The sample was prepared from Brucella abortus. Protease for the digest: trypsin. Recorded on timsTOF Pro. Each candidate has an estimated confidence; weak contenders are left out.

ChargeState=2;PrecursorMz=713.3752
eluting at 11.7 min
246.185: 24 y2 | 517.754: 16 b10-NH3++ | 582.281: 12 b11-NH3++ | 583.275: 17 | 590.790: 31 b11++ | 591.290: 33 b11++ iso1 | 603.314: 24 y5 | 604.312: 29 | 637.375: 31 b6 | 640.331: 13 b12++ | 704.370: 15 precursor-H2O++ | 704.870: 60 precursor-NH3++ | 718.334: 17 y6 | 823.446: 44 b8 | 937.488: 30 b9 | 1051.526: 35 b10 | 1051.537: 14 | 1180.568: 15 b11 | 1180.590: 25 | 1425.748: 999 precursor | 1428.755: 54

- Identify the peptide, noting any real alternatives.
  RPVNAVADNNEVK (high, 99%)

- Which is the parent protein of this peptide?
  NAD kinase (nadK, Q57DH4), residues 217 to 229.

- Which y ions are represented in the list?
  y2, y5 and y6.

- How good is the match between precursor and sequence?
  theoretical_mz=713.3759; error=-0.9 ppm.

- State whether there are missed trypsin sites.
  Missed cleavages: none.